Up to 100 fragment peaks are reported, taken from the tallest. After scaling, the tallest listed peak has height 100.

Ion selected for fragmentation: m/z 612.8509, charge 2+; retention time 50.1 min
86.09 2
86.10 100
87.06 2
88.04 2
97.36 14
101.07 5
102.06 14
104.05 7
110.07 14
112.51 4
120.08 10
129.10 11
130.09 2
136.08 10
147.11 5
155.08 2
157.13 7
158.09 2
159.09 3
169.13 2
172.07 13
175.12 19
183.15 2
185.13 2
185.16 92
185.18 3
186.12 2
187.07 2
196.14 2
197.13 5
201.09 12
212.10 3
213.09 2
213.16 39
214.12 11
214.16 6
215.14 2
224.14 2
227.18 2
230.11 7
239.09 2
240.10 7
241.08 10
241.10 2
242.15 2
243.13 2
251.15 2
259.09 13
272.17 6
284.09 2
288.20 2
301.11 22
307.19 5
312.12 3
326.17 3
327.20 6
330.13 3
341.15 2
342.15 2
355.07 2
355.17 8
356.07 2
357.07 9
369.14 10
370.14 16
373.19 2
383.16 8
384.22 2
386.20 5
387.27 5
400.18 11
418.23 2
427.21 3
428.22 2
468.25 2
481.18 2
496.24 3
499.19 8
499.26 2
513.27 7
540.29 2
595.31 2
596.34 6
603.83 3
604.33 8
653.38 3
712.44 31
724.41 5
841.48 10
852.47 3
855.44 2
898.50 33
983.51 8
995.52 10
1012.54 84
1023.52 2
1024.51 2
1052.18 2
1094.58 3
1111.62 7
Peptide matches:
1. IVNGEVPEVLR 99%
Modifications: none | Monoisotopic mass: 1223.6874 Da | Mass error: -0.1 ppm | Explained intensity: 63% | Bonds covered: 9 of 10 | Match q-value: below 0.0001 | Source protein: ATPase AAA-2 domain protein (Pden_4012, A1B984) | Position in protein: 314-324 | Taxon: Paracoccus denitrificans | Precursor neutral mass: 1223.687 Da | Residues the ladder does not order: P7-E8
Annotation: 86.10: imm. L/I, 87.06: imm. N, 102.06: imm. E, 158.09: y1-NH3, 169.13: VP-CO internal, 172.07: NG internal, 175.12: y1, 185.16: a2, 186.12: VN-CO internal, 187.07: GE internal, 197.13: VP internal, 213.16: b2, 214.12: VN internal, 288.20: y2, 301.11: NGE internal, 307.19: y5^2, 326.17: EVP internal, 327.20: b3, 384.22: b4, 387.27: y3, 400.18: VNGE internal, 496.24: b5-NH3, 513.27: b5, 595.31: b6-NH3, 596.34: y5-NH3, 712.44: y6, 841.48: y7, 898.50: y8, 995.52: y9-NH3, 1012.54: y9, 1094.58: y10-NH3, 1111.62: y10

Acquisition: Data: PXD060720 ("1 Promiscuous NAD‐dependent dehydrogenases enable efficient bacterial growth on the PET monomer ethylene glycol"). The biological material was derived from Paracoccus denitrificans SD1. Digestion of the proteins employed trypsin. Spectra were acquired by HCD fragmentation; the instrument was Orbitrap Exploris 480.